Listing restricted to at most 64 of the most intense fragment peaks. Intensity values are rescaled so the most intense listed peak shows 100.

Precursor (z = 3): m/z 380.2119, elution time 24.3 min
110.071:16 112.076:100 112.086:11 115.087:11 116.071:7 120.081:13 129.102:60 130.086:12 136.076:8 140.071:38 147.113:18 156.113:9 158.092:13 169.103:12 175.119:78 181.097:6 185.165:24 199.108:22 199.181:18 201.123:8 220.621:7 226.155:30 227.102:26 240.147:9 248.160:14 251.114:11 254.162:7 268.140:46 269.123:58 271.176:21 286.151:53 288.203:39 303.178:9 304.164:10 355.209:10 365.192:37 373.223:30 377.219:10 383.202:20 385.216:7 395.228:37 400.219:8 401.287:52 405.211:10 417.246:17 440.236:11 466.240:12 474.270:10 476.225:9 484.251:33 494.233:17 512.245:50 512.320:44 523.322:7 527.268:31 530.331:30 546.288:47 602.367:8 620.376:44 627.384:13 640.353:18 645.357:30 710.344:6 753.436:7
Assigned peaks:
- y1 +R, 175.119
- y2 +I, 288.203
- y3 +L, 401.287
- y4 +E, 530.331
- y5 +P, 627.384
- b2 +ER, 286.151
- b3 +P, 383.202
- b4 +E, 512.245
- y1-NH3, 158.092
- y2-NH3, 271.176
- y4-H2O, 512.320
- b2-H2O, 268.140
- b2-NH3, 269.123
- b3-H2O, 365.192
- b4-H2O, 494.233
- a3, 355.209
- a4, 484.251
- imm(R-NH3), 112.086
Peptide candidates:
#1 ERPEPELIR (0.99)
PTMs: none
Calculated monoisotopic mass: 1137.6142 Da
Error: -0.3 ppm
Matched intensity: 42%
Bonds covered: 7 of 8
Precursor neutral mass: 1137.614 Da

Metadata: Sample conditions: run type: standard. Fragmented using HCD. No biological sample was used; the peptides were synthesised.